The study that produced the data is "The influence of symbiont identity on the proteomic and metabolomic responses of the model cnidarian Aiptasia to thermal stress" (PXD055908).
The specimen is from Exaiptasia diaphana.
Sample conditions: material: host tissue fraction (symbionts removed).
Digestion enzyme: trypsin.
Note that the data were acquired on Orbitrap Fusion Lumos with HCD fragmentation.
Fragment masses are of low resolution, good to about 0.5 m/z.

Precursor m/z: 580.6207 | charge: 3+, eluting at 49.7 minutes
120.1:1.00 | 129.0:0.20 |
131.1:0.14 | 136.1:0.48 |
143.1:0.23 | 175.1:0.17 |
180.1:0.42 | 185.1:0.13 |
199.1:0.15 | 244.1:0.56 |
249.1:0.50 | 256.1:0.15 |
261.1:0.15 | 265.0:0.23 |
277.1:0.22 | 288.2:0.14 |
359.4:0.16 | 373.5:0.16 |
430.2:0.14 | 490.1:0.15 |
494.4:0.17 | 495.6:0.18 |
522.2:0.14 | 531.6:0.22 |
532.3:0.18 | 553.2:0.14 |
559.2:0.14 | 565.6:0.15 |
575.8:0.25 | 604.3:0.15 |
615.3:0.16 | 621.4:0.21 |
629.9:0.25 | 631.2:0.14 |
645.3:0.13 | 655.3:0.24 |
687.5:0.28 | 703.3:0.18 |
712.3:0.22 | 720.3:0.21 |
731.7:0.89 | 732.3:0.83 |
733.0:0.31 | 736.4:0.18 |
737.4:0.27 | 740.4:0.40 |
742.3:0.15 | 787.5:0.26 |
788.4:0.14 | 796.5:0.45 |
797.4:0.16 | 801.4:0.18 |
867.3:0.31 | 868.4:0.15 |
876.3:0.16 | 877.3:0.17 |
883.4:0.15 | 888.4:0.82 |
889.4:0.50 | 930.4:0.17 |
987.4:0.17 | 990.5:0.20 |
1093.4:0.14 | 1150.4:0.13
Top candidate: LM[Oxidation]DTLYSTSPH[Carbamidomethyl]FVR, probability 0.35; or something else, probability 0.65
Observed mass: 1738.840 Da
Peak assignments: 120.1 immonium F | 136.1 immonium Y | 175.1 y1 | 256.1 y2-H2O | 261.1 b2 | 494.4 y8^2 | 575.8 y9^2 | 615.3 y4 | 712.3 y5 | 740.4 y12^2 | 987.4 y8 | 1150.4 y9